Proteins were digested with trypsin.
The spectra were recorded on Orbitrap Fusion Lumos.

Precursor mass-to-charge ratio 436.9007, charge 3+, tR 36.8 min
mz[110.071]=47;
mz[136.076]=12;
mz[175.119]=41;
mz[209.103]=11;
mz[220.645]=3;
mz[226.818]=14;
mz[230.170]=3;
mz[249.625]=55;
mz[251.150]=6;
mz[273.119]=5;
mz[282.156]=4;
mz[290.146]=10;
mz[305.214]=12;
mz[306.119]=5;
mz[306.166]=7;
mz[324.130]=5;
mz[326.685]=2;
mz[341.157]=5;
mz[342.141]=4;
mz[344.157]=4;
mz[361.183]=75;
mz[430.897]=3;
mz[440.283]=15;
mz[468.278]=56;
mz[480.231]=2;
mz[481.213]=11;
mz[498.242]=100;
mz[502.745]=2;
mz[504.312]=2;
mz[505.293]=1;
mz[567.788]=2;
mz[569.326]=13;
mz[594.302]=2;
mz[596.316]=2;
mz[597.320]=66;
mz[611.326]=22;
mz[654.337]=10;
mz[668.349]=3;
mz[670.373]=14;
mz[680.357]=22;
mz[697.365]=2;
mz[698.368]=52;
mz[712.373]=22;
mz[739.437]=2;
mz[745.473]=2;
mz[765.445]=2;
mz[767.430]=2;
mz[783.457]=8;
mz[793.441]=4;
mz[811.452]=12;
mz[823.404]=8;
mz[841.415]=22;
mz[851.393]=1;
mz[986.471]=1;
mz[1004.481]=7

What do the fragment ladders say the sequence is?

The neutral mass of the precursor (m/z 436.9007, 3+) is 1307.680 Da.

y-ion series, C-terminus onward, starting at 19.018 (water plus a proton):
y1 175.119: +156.101 = R
y2 290.146: +115.027 = D
y3 361.183: +71.037 = A
y4 498.242: +137.059 = H
y5 611.326: +113.084 = L/I
y6 712.373: +101.047 = T
y7 841.415: +129.042 = E
Remainder from the last y ion to MH+: 467.27 = Y with the terminal +304.21

For the b series, read from the N-terminus and start from a proton (1.007):
b1 468.278: +467.271 = Y with the terminal +304.21
b2 597.320: +129.042 = E
b3 698.368: +101.048 = T
b4 811.452: +113.084 = L/I

The matching sequence is (+304.21)-YETLHADR, which has a calculated mass of 1307.679 Da. Telling L from I takes more than these masses.

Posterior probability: 0.99
What each peak is:
ion	m/z
immonium H	110.07
immonium Y	136.08
y1	175.12
internal HA	209.10
y4^2+	249.63
internal LH	251.15
y2-NH3	273.12
y2	290.15
intact tag	305.21
y5^2+	306.17
internal HAD	324.13
y3-NH3	344.16
y3	361.18
precursor-H2O^3+	430.90
a1	440.28
b1	468.28
y4-H2O	480.23
y4-NH3	481.21
y4	498.24
b7^2+	567.79
a2	569.33
y5-NH3	594.30
b2	597.32
y5	611.33
a3	670.37
b3-H2O	680.36
b3	698.37
y6	712.37
a4	783.46
b4-H2O	793.44
b4	811.45
y7-H2O	823.40
y7	841.42